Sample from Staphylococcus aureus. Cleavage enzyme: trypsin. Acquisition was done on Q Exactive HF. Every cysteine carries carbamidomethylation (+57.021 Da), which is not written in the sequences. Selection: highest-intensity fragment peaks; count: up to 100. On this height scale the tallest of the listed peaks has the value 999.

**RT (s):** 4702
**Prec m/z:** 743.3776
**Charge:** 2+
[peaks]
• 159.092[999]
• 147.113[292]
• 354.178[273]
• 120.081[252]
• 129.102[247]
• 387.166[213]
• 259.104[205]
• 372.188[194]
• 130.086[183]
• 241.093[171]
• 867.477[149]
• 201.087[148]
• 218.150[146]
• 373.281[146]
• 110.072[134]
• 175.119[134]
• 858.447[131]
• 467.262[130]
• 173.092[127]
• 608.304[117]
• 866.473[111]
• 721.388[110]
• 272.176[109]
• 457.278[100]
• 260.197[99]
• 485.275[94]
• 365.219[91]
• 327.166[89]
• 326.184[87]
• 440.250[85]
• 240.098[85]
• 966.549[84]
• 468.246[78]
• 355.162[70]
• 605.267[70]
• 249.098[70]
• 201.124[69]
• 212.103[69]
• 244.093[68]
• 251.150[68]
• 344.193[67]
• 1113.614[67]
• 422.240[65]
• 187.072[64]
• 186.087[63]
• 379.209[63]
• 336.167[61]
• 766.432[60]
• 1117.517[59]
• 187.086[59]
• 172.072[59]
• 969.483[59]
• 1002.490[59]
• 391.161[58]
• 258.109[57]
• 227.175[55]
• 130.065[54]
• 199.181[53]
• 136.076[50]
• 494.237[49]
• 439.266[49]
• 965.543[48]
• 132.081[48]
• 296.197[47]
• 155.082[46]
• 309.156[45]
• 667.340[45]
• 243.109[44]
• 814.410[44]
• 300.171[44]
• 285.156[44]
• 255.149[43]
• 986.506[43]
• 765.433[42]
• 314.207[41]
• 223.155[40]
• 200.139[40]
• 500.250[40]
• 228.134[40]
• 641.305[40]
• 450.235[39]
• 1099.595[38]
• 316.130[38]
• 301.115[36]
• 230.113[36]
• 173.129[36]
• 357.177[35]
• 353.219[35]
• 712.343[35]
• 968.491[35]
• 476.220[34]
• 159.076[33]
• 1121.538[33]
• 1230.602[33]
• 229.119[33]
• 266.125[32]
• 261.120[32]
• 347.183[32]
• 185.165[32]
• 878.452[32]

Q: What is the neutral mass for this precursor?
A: The m/z less the proton mass (1.00728), all multiplied by 2, is 1484.741 Da.

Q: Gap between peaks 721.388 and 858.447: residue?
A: The two peaks differ by 137.059; this matches histidine (H), residue mass 137.059.

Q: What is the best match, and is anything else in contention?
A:
1. AEWLQHLNEFAK (firm)

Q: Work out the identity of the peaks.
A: 159.092 = immonium W, 147.113 = y(1), 120.081 = immonium F, 129.102 = y(1)-H2O, 387.166 = b(3), 130.086 = y(1)-NH3, 201.087 = b(2), 218.150 = y(2), 110.072 = immonium H, 858.447 = y(7), 173.092 = a(2), 608.304 = y(5), 721.388 = y(6), 365.219 = y(3), 201.124 = y(2)-NH3, 379.209 = internal LQH, 969.483 = y(8)-NH3, 391.161 = internal NEF, 494.237 = internal HLNE, 986.506 = y(8), 200.139 = y(2)-H2O, 500.250 = b(4), 1099.595 = y(9), 357.177 = internal LNE, 968.491 = y(8)-H2O, 1121.538 = b(9), 878.452 = b(7)